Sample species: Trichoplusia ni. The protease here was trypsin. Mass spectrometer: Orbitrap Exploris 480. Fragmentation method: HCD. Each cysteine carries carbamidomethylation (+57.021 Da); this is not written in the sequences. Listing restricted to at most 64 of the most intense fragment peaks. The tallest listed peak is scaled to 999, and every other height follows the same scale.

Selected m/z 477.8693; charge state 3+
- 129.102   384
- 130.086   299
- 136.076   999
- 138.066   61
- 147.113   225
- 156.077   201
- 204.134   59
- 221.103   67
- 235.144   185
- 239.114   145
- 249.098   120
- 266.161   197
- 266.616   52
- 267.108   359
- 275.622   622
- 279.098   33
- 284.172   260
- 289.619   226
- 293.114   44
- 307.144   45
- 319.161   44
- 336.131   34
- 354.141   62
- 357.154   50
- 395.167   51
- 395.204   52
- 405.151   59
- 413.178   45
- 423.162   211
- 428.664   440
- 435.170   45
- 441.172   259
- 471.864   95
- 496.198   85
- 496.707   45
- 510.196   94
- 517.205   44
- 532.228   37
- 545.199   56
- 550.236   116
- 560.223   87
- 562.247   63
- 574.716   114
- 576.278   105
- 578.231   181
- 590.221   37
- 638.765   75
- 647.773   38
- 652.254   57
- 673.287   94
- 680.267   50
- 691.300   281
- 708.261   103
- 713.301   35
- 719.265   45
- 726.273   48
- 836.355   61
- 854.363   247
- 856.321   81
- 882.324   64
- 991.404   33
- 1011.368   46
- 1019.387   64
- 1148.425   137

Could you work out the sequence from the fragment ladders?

The 3+ precursor at m/z 477.8693 corresponds to a neutral mass of 1430.586 Da.

Reading the y ions from the C-terminus, with water plus a proton (19.018) as the start:
y1 147.113: +128.095 = K
y2 284.172: +137.059 = H
y4 576.278: +292.106 = a gap that could be E + Y
y5 691.300: +115.022 = D
y6 854.363: +163.063 = Y
Beyond the last y ion, up to the whole peptide (MH+): 577.23 = an unread stretch

b series | from N-terminus | start H+ (1.007):
b2 267.108: +266.101 = a gap that could be E + H
b3 354.141: +87.033 = S
b4 441.172: +87.031 = S
b5 578.231: +137.059 = H
b7 856.321: +278.090 = a gap that could be D + Y, or F + M, or M + M(+15.99)
b8 1019.387: +163.066 = Y
b9 1148.425: +129.038 = E
Final b -> MH+ less water: 265.16 = a gap that could be H + K

Reading, N- to C-terminus: [266.101 Da]SSHYDYEHK (unresolved stretches are given as masses).

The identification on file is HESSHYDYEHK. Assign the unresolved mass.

- HE: calculated 266.102, observed 266.101
The whole peptide comes to 1430.585 Da, against 1430.586 measured.

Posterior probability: 0.99
Identified fragments: y1 147.113; y2 284.172; y4 576.278; y5 691.300; y6 854.363; y10^2 647.773; b2 267.108; b3 354.141; b4 441.172; b5 578.231; b5^2 289.619; b7 856.321; b7^2 428.664; b8 1019.387; b8^2 510.196; b9 1148.425; b9^2 574.716; y1-H2O 129.102; y1-NH3 130.086; y2-H2O 266.161; y3-H2O 395.204; y5-H2O 673.287; y6-H2O 836.355; y10-H2O^2 638.765; b2-H2O 249.098; b3-H2O 336.131; b4-H2O 423.162; b5-H2O 560.223; a2 239.114; a4 413.178; a5 550.236; parent-H2O^3 471.864; int. YD 279.098; int. YE 293.114; int. DYEH 545.199; imm Y 136.076